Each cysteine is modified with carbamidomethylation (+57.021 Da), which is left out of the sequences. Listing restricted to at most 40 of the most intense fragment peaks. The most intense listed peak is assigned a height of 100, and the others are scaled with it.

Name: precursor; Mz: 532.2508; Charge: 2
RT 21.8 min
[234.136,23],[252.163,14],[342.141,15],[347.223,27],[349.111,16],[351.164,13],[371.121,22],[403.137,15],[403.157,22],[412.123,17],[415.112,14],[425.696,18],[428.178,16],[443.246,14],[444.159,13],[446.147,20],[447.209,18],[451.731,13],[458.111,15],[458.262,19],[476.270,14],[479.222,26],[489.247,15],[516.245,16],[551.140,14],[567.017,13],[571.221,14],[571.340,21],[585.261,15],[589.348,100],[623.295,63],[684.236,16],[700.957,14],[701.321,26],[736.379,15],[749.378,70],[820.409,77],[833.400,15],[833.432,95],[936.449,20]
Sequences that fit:
1) ENACLELSK (99%)
Mods: only the fixed ones
Molecular formula: C43H74N12O17S
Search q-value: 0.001
From protein: Ribosome binding protein 1 (RRBP1, F1MDC1)
Protein positions: 1240-1248
Peak annotations:
  589.348 y5
  820.409 y7
  749.378 y6
  347.223 y3
  403.157 internal CLE
  571.340 y5-H2O
  458.262 y4-H2O
  516.245 internal CLEL
  443.246 internal LELS
  571.221 b5-NH3
  476.270 y4

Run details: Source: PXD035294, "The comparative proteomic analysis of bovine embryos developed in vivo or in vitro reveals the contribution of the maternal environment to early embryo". Sampled organism(s): Bos taurus. The peptides result from digestion with trypsin. MS/MS acquired on timsTOF.